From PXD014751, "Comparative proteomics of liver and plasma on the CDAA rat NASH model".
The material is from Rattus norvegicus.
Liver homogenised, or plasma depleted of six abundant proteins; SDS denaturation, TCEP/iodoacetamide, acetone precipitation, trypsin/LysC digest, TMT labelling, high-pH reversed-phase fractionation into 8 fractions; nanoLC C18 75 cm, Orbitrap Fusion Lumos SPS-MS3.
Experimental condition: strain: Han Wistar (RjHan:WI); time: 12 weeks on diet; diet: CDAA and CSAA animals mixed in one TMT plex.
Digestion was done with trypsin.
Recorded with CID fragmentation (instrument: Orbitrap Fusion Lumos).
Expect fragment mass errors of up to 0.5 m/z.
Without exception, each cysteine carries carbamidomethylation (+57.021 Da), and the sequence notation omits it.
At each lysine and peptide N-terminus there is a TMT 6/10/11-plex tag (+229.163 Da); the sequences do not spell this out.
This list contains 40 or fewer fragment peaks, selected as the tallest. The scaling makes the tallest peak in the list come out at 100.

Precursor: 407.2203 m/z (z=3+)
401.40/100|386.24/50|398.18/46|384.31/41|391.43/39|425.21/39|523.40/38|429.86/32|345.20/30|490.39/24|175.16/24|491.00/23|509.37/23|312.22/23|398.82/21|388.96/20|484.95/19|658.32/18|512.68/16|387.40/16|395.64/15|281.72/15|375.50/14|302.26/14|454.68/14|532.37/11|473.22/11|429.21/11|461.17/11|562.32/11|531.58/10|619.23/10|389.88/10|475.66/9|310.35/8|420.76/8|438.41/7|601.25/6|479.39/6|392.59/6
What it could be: {"DQQGHLHR": 0.99}
Calculated mass: 1218.6421 Da; Intensity explained: 46%; Cleavages seen: 7 of 7; Protein match: RELB proto-oncogene, NF-kB subunit (Relb, D4A8H1); Protein positions: 250-257; Species: Rattus norvegicus; Observed mass: 1218.639 Da; Order taken from the database: none
Explained peaks:
mz,ion
175.16,y1+
281.72,y4++
310.35,y5++
312.22,y2+
345.20,b1+
398.18,b5++
401.40,precursor-H2O+++
425.21,y3+
438.41,y7++
454.68,b6++
473.22,b2+
523.40,b7++
562.32,y4+
601.25,b3+
658.32,b4+